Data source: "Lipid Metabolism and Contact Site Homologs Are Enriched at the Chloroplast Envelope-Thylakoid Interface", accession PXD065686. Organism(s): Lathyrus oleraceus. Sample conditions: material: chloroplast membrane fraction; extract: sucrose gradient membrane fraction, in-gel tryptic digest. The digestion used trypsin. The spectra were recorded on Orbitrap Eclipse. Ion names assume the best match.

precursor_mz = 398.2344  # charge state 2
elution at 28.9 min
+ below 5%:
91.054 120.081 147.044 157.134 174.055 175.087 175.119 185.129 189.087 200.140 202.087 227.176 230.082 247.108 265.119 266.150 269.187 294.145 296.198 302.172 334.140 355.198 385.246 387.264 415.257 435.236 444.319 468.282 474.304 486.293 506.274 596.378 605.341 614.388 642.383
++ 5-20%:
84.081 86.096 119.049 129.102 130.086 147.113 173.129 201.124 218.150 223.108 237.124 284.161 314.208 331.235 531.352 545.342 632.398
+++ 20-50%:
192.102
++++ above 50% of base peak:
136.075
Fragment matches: y1 at 147.113; y2 at 218.150; y3 at 331.235; y4 at 444.319; y5 at 531.352; y6 at 632.398; b2 at 265.119; y1-H2O at 129.102; y1-NH3 at 130.086; y2-H2O at 200.140; y2-NH3 at 201.124; y3-NH3 at 314.208; y6-H2O at 614.388; b2-H2O at 247.108; b3-H2O at 334.140; a2 at 237.124; int. LA-CO at 157.134; int. LA at 185.129; int. TS at 189.087; int. LL at 227.176; int. TSL-H2O at 284.161; int. TSL at 302.172; int. SLLA at 385.246; int. TSLL at 415.257; imm(K-NH3) at 84.081; imm(L/I) at 86.096; imm(Y) at 136.075
Peptide candidates:
  YTSLLAK | confident, 99%
Chemical formula: C37H62N8O11 | Calculated mass: 794.4538 Da | Share of listed intensity explained: 75% | Bonds covered: 6 of 6 | Protein's organism: Pisum sativum | Order not shown by the fragments: none